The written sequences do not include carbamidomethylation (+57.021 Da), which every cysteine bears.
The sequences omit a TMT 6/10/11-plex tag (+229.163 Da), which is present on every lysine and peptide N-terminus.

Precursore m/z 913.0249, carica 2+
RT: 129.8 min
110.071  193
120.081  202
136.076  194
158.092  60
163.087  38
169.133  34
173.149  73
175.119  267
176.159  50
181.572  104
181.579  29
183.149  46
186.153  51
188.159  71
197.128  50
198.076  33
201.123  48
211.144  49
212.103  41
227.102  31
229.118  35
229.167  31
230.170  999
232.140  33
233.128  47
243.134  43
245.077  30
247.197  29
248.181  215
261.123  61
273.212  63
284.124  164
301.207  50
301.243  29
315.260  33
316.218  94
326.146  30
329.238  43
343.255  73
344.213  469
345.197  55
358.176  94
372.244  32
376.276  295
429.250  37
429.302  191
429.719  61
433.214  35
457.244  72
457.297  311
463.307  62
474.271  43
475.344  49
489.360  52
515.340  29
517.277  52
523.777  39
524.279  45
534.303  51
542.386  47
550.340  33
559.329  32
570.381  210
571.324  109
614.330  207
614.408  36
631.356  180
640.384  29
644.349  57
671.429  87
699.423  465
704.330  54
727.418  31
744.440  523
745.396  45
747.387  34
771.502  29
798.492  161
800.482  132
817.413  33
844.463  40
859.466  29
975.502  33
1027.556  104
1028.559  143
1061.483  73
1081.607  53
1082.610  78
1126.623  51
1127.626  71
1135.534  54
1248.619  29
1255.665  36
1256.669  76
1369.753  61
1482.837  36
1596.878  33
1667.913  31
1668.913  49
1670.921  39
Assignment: NLLEVPADLPPYVR, probability 99%
Formula: C82[13C]4H138N19[15N]O23 | Error: +0.2 ppm | Matched intensity: 60% | Bonds covered: 10 of 13 | Source protein: Trophoblast glycoprotein (Tpbg, Q9Z0L0) | Taxon: Mus musculus | Observed mass: 1824.035 Da
Fragment matches: Imm-Y = 136.076 | y1-NH3 = 158.092 | internal VP-CO = 169.133 | y1 = 175.119 | internal LP-CO = 183.149 | internal VP = 197.128 | internal EV-CO = 201.123 | internal LP = 211.144 | internal EV = 229.118 | intact tag = 230.170 | internal PY-CO = 233.128 | internal LE = 243.134 | internal PY = 261.123 | internal PAD = 284.124 | a1 = 316.218 | b1 = 344.213 | internal PPY = 358.176 | a2 = 429.302 | y8-NH3 2+ = 457.244 | b2 = 457.297 | y4-NH3 = 517.277 | y4 = 534.303 | a3 = 542.386 | b3 = 570.381 | y5-NH3 = 614.330 | y5 = 631.356 | a4 = 671.429 | b4 = 699.423 | y6-NH3 = 727.418 | y6 = 744.440 | b5 = 798.492 | y7 = 859.466 | y9 = 1027.556 | b8 = 1081.607 | y10 = 1126.623 | y10 isotope = 1127.626 | y11 = 1255.665

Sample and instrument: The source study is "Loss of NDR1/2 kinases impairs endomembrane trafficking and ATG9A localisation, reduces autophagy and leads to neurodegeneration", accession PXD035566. The sample is from Mus musculus. Sample details: strain: C57BL/6J background; material: hippocampus; time: postnatal day 20; extract: total proteome (phospho-enrichment flow-through), high-pH reversed-phase fraction; tmt mix: 5 control and 5 Ndr1/2 double knockout hippocampi; fraction: high-pH fraction 4. The sample was digested using trypsin. Instrument used: Orbitrap Eclipse. Fragmentation used: HCD.